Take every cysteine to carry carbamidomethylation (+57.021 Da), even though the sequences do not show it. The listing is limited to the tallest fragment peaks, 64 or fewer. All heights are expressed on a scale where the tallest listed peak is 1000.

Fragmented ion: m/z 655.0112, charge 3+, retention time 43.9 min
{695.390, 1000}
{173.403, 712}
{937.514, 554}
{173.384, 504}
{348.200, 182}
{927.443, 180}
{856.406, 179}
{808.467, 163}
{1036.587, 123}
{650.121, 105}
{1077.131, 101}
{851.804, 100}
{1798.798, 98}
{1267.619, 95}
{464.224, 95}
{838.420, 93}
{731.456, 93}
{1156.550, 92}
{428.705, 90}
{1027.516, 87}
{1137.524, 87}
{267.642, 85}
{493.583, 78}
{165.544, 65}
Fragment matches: y5²⁺ = 348.200, y5 = 695.390, y6 = 808.467, b7 = 856.406, b8 = 927.443, y7 = 937.514, y8 = 1036.587, b10-H2O = 1137.524
Putative peptide: QIEEIQDAVELPFLYR
Confidence in the match: highly likely
Mass error: +1.0 ppm
Intensity explained: 50%
Backbone bonds with an ion: 5 of 15
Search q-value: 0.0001
From protein: AAA ATPase forming ring-shaped complexes (mpa, A0A0D8FXC0)
Location: 235-250
Organism: Ferrimicrobium acidiphilum
Precursor neutral mass: 1962.012 Da
Residues the ladder does not order: Q1-D7, P12-R16

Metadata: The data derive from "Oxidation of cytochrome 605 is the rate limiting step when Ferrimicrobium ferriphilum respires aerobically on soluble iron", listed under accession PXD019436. Species sampled: Ferrimicrobium acidiphilum DSM 19497. The digestion used trypsin. Fragment spectra were generated by HCD and measured on Orbitrap Fusion.